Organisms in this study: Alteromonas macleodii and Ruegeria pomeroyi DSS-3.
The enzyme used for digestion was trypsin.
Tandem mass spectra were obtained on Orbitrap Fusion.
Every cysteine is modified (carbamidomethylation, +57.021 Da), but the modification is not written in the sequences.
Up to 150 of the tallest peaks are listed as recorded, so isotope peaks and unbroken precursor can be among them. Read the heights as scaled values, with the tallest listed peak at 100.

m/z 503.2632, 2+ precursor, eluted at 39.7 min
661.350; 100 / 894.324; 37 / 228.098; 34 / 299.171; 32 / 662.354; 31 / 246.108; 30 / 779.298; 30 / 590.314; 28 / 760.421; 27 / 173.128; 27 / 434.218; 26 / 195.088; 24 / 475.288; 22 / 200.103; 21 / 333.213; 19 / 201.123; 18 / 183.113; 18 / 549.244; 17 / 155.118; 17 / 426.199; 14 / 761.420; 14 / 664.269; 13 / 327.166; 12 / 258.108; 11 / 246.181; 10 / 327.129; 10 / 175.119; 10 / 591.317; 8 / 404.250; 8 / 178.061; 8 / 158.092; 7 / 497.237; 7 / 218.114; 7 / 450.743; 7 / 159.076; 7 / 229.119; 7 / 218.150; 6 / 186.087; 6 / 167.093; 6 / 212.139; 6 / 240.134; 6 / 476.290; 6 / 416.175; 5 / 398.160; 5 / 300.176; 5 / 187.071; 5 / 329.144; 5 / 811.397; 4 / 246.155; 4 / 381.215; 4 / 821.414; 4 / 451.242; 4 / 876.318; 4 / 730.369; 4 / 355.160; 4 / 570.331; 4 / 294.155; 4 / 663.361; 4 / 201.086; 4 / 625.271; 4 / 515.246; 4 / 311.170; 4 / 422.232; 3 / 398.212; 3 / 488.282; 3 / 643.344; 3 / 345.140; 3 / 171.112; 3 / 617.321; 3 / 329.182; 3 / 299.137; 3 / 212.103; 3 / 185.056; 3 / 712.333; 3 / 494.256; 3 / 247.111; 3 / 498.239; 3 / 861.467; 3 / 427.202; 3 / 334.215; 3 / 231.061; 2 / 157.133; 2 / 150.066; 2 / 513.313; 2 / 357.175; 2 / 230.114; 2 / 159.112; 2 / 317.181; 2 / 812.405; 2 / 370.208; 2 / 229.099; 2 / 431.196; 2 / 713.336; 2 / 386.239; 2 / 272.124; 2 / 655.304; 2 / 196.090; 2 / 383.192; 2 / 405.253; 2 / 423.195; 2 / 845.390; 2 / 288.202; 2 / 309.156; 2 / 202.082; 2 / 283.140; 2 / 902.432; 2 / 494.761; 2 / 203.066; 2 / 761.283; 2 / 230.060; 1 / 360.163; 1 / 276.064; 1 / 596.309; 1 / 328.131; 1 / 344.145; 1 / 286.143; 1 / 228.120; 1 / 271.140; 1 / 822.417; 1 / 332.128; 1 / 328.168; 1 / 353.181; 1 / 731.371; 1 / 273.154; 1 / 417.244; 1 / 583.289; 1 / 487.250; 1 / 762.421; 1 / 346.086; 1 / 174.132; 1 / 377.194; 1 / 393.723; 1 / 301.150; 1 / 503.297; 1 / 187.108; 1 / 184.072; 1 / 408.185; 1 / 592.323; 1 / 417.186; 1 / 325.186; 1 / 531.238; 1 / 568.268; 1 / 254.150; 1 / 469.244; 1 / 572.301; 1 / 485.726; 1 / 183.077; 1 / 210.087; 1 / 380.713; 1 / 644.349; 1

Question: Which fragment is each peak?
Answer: 212.103 = int(AAS-H2O), 218.114 = a3, 228.098 = b3-H2O, 229.099 = b3-H2O 13C, 230.114 = int(AAS), 246.108 = b3, 246.181 = y2, 247.111 = b3 13C, 258.108 = int(ADA), 327.166 = b4-H2O, 328.168 = b4-H2O 13C, 329.144 = int(ADAA), 329.182 = int(GTVA), 333.213 = y3, 334.215 = y3 13C, 345.140 = int(DAAS), 357.175 = int(VADA), 380.713 = y8++, 386.239 = y4-H2O, 404.250 = y4, 405.253 = y4 13C, 422.232 = y9-H2O++, 450.743 = y10-H2O++, 451.242 = y10-H2O++ 13C, 475.288 = y5, 476.290 = y5 13C, 494.256 = p-H2O++, 494.761 = p-H2O++ 13C, 531.238 = b6, 572.301 = y6-H2O, 590.314 = y6, 591.317 = y6 13C, 592.323 = y6 13C2, 643.344 = y7-H2O, 644.349 = y7-H2O 13C, 655.304 = b8-H2O, 661.350 = y7, 662.354 = y7 13C, 663.361 = y7 13C2, 760.421 = y8, 761.420 = y8 13C, 762.421 = y8 13C2, 861.467 = y9

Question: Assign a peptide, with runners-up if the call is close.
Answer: SGTVADAASVK
P(correct): 99%
Lower-ranked matches: none
Apparently also in the isolation window: LDDDDGMAR (2+, m/z 504.21): 175.119 = y1, 229.119 = b2, 246.155 = y2, 344.145 = b3, 377.194 = y3, 434.218 = y4, 549.244 = y5, 664.269 = y6, 779.298 = y7, 894.324 = y8